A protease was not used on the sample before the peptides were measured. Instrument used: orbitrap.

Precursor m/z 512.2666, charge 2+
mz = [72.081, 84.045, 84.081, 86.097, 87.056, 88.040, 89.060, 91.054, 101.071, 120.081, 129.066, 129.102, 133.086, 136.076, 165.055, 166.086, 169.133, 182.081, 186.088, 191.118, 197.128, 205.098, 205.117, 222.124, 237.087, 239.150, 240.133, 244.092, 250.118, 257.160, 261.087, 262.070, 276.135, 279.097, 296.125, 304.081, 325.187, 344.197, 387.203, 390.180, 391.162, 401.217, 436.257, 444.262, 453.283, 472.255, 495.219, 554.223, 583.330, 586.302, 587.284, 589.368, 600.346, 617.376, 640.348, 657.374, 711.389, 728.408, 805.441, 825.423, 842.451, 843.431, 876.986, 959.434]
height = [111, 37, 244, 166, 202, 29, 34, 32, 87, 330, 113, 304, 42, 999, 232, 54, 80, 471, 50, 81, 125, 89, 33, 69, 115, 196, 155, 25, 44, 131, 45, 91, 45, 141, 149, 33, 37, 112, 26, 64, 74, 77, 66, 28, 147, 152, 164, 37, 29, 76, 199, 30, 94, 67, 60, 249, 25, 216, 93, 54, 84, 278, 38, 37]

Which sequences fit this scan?
1. KQPVFGANY, 0.99

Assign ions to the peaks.
ion	m/z
imm. Y	136.076
y1	182.081
imm. F	120.081
b6	657.374
imm. K-NH3	84.081
b7	728.408
imm. N	87.056
b2-H2O	239.150
b2-NH3	240.133
QPVF internal	472.255
y2	296.125
b4	453.283
y2-NH3	279.097
b2	257.160
PV internal	197.128
GA internal	129.066
PVF internal	344.197
imm. V	72.081
b5	600.346
FG internal	205.098
imm. Q	101.071
b8	842.451
PV-CO internal	169.133
PVFG internal	401.217
PVFGAN internal	586.302
b4-NH3	436.257
FGAN internal	390.180
b6-NH3	640.348
b8-NH3	825.423
AN internal	186.088
FGA internal	276.135
imm. Q-NH3	84.045
y5-NH3	554.223
QPV internal	325.187
b5-NH3	583.330
b7-NH3	711.389

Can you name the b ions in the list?
b2, b4, b5, b6, b7 and b8.

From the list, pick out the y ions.
y1 and y2.

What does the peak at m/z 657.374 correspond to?
The ion b6 accounts for m/z 657.374: the first 6 residues (KQPVFG), charge 1+.